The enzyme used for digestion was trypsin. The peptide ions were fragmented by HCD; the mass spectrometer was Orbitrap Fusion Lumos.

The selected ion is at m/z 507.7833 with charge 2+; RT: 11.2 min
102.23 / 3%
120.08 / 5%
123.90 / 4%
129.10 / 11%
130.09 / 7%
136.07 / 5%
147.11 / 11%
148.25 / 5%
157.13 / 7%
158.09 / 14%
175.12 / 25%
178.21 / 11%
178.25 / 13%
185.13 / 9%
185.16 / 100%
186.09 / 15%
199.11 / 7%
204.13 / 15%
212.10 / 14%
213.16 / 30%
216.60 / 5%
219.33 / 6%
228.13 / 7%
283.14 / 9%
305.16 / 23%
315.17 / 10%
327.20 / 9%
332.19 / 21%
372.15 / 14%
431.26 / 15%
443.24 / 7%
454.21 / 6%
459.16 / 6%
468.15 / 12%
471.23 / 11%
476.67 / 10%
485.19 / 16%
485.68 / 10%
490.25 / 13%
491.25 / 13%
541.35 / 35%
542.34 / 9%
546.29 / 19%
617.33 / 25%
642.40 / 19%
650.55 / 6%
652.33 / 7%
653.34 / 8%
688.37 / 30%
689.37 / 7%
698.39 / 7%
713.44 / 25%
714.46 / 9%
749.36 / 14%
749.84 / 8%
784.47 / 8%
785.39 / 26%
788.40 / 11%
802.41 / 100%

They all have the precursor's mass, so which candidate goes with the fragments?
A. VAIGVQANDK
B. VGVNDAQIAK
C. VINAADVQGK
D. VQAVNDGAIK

Candidate C.

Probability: 0.99
Fragment annotation: 185.16 (a2), 802.41 (y8), 688.37 (y7), 213.16 (b2), 785.39 (y8-NH3), 617.33 (y6), 332.19 (y3), 546.29 (y5), 204.13 (y2), 186.09 (int(NA)), 431.26 (y4), 372.15 (int(NAAD)), 158.09 (int(NA-CO)), 129.10 (y1-H2O), 147.11 (y1), 315.17 (y3-NH3), 327.20 (b3), 228.13 (int(IN)), 130.09 (y1-NH3)